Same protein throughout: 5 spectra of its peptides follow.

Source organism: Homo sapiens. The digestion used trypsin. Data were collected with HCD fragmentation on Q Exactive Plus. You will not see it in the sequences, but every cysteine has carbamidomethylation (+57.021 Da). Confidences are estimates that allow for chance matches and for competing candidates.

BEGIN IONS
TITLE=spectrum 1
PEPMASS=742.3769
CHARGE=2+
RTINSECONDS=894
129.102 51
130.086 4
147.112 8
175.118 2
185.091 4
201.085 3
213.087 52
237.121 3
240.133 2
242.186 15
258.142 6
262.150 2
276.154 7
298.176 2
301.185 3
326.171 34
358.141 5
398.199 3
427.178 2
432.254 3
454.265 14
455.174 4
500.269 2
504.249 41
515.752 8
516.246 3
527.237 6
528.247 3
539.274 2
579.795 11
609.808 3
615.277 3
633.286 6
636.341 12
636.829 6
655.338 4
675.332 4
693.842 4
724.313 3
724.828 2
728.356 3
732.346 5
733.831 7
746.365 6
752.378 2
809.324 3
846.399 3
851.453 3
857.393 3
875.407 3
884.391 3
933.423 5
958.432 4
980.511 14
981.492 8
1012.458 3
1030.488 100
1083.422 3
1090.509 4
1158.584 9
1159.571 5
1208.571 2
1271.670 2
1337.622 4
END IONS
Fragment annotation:
129.102: y1-H2O
130.086: y1-NH3
147.112: y1
185.091: a2
213.087: b2
242.186: IK internal
258.142: y2-H2O
276.154: y2
298.176: a3
326.171: b3
358.141: EPM internal
454.265: b4
504.249: y4
515.752: y9²⁺
539.274: b10²⁺
579.795: y10²⁺
615.277: y5-H2O
633.286: y5
636.341: y11²⁺
693.842: y12²⁺
732.346: y6
846.399: y7
851.453: b8
933.423: y8
980.511: b9
1012.458: y9-H2O
1030.488: y9
1158.584: y10
1271.670: y11
1337.622: b12
Possible identities:
1) PDIKPSNVEPMEK: 99%

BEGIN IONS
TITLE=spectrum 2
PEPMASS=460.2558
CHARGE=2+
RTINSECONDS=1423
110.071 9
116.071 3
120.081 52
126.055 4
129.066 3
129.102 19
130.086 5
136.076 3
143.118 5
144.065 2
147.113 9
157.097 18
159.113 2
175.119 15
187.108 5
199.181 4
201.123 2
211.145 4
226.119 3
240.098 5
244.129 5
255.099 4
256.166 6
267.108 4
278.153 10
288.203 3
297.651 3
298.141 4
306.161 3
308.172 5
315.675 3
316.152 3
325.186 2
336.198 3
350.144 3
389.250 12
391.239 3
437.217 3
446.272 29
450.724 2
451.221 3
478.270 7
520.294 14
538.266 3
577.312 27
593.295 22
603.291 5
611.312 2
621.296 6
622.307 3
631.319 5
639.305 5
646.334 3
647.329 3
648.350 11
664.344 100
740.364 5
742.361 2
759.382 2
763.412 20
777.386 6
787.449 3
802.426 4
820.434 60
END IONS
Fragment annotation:
129.102: a2
157.097: b2
159.113: VS-CO internal
175.119: y1
187.108: VS internal
226.119: GVS-H2O internal
244.129: GVS internal
256.166: b3
325.186: b4-H2O
389.250: y3
446.272: y4
577.312: y5
646.334: y6-H2O
664.344: y6
763.412: y7
802.426: y8-H2O
820.434: y8
Possible identities:
1) VGVSMGLTR: 99%

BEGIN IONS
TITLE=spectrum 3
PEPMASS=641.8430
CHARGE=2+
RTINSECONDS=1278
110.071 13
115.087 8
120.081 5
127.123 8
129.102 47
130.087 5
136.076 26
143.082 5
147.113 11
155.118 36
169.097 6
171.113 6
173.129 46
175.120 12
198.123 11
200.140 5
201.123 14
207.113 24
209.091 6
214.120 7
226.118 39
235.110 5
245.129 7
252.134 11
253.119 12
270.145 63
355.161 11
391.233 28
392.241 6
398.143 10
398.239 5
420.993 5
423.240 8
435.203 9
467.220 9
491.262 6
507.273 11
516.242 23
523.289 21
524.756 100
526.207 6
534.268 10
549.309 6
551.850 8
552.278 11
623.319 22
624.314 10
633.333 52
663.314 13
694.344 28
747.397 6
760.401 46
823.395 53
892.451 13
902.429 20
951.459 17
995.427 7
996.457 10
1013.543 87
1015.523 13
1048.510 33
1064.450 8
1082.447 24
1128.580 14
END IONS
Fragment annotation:
120.081: imm(F)
127.123: a1
129.102: y1-H2O
130.087: y1-NH3
147.113: y1
155.118: b1
252.134: b2-H2O
253.119: b2-NH3
270.145: b2
391.233: y3
507.273: y10²⁺
523.289: b5
549.309: y5
552.278: PGVPNS internal
633.333: prec-NH3²⁺
760.401: y7
892.451: b9
1013.543: y10
1128.580: y11
Possible identities:
1) (+26)-KDPGVPNSAPFK: 85%

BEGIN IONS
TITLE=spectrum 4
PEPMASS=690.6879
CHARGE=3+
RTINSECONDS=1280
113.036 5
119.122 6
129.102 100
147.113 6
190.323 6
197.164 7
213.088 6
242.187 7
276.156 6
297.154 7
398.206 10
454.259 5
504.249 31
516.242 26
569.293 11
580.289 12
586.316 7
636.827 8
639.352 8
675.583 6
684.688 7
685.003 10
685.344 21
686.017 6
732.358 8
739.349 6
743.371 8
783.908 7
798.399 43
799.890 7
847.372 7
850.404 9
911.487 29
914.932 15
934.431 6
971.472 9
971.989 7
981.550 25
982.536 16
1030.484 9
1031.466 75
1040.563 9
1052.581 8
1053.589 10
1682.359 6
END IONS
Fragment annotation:
129.102: y1-H2O
147.113: y1
213.088: PD internal
242.187: b2
276.156: y2
454.259: b4-H2O
504.249: y4
516.242: y9²⁺
569.293: b5-NH3
580.289: y10²⁺
586.316: b5
636.827: y11²⁺
684.688: prec-H2O³⁺
685.003: prec-NH3³⁺
685.344: y12-H2O²⁺
732.358: y6
783.908: b14²⁺
798.399: b7
799.890: y14²⁺
847.372: y7
850.404: y15²⁺
911.487: b8
914.932: y16²⁺
934.431: y8
971.472: y17²⁺
1031.466: y9
Possible identities:
1) KLETNPDIKPSN(deam)VEPMEK: 98%

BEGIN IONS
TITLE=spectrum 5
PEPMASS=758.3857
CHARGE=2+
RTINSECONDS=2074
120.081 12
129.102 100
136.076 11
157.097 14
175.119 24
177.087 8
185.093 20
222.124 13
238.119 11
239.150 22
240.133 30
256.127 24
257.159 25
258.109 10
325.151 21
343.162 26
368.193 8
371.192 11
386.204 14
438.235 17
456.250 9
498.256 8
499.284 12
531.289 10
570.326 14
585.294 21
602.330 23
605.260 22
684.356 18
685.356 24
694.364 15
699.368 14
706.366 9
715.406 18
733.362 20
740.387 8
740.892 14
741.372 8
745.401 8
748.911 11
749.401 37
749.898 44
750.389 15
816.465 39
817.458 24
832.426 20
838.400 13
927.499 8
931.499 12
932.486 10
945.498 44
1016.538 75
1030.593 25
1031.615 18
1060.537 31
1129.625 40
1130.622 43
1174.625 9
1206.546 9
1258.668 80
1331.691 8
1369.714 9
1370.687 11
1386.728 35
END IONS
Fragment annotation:
157.097: a2
177.087: y2
185.093: b2
238.119: b3-H2O
256.127: b3
325.151: b4-H2O
343.162: b4
438.235: b5-H2O
456.250: b5
498.256: PASIE internal
585.294: b6
605.260: y6
684.356: b7
706.366: y14-NH3²⁺
733.362: y7
832.426: y8
931.499: y9
1060.537: y10
1331.691: y13
Possible identities:
1) SPASIEVVKPMEAAS: 99%

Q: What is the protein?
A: Guanine nucleotide-binding protein-like 3 (GNL3, Q9BVP2).

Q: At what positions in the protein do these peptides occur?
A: KDPGVPNSAPFK (46-57), KLETNPDIKPSNVEPMEK (91-108), PDIKPSNVEPMEK (96-108), VGVSMGLTR (282-290), SPASIEVVKPMEAAS (324-338).

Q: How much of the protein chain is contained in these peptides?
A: The coverage comes to 54 of 549 residues, or 10%.